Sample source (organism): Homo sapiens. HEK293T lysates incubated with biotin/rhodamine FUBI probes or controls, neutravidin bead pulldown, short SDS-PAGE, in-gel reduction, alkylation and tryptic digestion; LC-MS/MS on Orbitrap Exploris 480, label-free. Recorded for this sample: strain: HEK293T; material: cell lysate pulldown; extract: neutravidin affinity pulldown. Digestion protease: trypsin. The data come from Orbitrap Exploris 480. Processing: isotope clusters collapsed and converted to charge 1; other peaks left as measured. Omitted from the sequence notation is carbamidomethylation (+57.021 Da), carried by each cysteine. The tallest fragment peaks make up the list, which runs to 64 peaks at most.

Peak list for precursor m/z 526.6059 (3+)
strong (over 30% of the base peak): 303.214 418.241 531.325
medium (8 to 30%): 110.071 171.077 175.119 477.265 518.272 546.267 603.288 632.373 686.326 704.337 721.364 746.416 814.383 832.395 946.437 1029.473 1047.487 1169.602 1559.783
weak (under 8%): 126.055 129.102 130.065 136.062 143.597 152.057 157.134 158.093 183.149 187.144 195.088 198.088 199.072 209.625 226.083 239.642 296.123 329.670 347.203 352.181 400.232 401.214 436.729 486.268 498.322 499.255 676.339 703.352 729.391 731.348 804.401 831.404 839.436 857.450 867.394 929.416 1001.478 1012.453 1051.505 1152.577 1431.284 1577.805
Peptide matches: {"ESPLHGTQNTIN[Ammonia-loss]KR": "20%", "ESPLHGTQN[Ammonia-loss]TINKR": "10%"}
Positional isomers that this scan does not fully resolve.
Observed mass: 1576.796 Da
Fragment matches, taking the likeliest candidate: imm(H) (110.071), y2-17^2+ (143.597), y1-17 (158.093), y1 (175.119), internal HG (195.088), b2-18 (199.072), b3-18 (296.123), y2 (303.214), y3 (400.232), y9-17^2+ (499.255), b5-18 (546.267), b6-18 (603.288), b7-18 (704.337), b8-18 (832.395), y7-17 (839.436), b9-18 (946.437), b10-18 (1047.487), precursor (1577.805)